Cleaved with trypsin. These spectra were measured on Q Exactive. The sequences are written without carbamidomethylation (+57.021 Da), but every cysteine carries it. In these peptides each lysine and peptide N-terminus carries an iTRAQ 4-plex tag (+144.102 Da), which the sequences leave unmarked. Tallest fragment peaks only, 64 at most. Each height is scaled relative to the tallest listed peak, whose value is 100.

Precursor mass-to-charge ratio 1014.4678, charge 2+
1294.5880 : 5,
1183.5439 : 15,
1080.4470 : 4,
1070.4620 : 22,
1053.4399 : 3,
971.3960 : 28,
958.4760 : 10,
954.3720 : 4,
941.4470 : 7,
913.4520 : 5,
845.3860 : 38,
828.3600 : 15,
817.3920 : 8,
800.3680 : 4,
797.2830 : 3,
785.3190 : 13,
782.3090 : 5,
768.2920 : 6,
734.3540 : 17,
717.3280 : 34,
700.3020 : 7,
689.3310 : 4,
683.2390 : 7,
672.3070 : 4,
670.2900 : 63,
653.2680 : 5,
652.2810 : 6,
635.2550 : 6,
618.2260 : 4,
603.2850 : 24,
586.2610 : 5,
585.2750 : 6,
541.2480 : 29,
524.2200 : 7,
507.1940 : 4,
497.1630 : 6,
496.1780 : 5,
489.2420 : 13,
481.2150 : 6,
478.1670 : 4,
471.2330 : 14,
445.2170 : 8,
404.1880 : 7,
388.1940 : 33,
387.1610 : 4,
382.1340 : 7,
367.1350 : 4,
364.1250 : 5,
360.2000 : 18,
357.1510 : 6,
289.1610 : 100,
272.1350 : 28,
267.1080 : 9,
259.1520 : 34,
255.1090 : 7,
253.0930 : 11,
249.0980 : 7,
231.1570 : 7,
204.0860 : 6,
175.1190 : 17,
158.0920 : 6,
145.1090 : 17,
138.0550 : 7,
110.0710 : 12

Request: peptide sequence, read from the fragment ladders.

The precursor m/z of 1014.4678 at charge 2+ translates to a neutral mass of 2026.921 Da.

From a start of water plus a proton (19.018), the y ions read from the C-terminal end:
y1 175.1190: +156.1012 = R
y2 289.1610: +114.0420 = N
y3 404.1880: +115.0270 = D
y4 541.2480: +137.0600 = H
y5 670.2900: +129.0420 = E
y6 785.3190: +115.0290 = D
y7 971.3960: +186.0770 = W
y8 1070.4620: +99.0660 = V
y9 1183.5439: +113.0819 = L/I
Step from the final y ion to the whole peptide (MH+): 844.38 = an unread stretch

Take a proton (1.007) as the start and read the b series from the N-terminus:
b1 259.1520: +258.1447 = N with the terminal +144.10
b2 388.1940: +129.0420 = E
b3 489.2420: +101.0480 = T
b4 603.2850: +114.0430 = N
b5 717.3280: +114.0430 = N
b6 845.3860: +128.0580 = Q
b7 958.4760: +113.0900 = L/I

The peptide matched here is NETNNQIVWDEHDNR; its mass is calculated as 2026.921 Da. Telling L from I takes more than these masses.

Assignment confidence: 0.99
Assignments: 110.07 H immonium, 145.11 intact tag, 158.09 y1-NH3, 175.12 y1, 231.16 a1, 249.10 int(EH-H2O), 253.09 int(HD), 259.15 b1, 267.11 int(EH), 272.14 y2-NH3, 289.16 y2, 357.15 int(NNQ), 360.20 a2, 364.13 int(DEH-H2O), 367.14 int(HDN), 382.13 int(DEH), 387.16 y3-NH3, 388.19 b2, 404.19 y3, 471.23 b3-H2O, 489.24 b3, 496.18 int(EHDN), 497.16 int(DEHD), 524.22 y4-NH3, 541.25 y4, 585.28 b4-H2O, 586.26 b4-NH3, 603.29 b4, 652.28 y5-H2O, 653.27 y5-NH3, 670.29 y5, 689.33 a5, 700.30 b5-NH3, 717.33 b5, 768.29 y6-NH3, 785.32 y6, 817.39 a6, 828.36 b6-NH3, 845.39 b6, 941.45 b7-NH3, 954.37 y7-NH3, 958.48 b7, 971.40 y7, 1053.44 y8-NH3, 1070.46 y8, 1183.54 y9, 1294.59 y10-NH3